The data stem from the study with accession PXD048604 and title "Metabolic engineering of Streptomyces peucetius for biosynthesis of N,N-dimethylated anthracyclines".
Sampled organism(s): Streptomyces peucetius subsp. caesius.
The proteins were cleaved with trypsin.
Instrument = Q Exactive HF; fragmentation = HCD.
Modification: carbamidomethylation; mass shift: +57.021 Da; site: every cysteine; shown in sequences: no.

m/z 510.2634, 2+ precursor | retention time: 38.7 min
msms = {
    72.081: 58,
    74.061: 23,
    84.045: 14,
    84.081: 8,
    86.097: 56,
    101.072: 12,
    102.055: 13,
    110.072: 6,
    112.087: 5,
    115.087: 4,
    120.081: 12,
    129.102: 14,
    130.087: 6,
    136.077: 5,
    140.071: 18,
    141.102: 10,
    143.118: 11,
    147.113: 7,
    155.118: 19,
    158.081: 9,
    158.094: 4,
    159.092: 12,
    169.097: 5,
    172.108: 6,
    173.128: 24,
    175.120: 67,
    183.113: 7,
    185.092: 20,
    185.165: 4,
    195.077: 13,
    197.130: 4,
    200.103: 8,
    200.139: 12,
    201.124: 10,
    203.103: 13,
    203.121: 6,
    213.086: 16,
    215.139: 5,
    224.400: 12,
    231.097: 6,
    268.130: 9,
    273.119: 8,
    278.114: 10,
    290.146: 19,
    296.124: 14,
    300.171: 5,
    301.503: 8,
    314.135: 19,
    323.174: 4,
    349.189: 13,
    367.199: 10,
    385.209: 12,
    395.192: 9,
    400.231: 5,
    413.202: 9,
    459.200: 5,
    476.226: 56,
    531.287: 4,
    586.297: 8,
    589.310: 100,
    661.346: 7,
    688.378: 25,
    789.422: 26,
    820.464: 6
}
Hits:
1. ETTVLWDR (99%)
Molecular formula: C45H70N12O15
Monoisotopic mass: 1018.5084 Da
Mass error: +3.8 ppm
Bond coverage: 6 of 7
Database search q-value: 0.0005
Order not shown by the fragments: E1-T2
Identified fragments:
- y4, 589.310
- y1, 175.120
- imm(V), 72.081
- imm(L/I), 86.097
- y3, 476.226
- y6, 789.422
- y5, 688.378
- int TV-CO, 173.128
- imm(T), 74.061
- b3-H2O, 314.135
- y2, 290.146
- b2-H2O, 213.086
- imm(E-H2O), 84.045
- a2, 203.103
- a1, 102.055
- imm(W), 159.092
- int TV, 201.124
- b4-H2O, 413.202
- y2-NH3, 273.119
- int TV-H2O, 183.113
- b2, 231.097
- y3-NH3, 459.200
- imm(R-NH3), 112.087
- int LW, 300.171
- y1-NH3, 158.094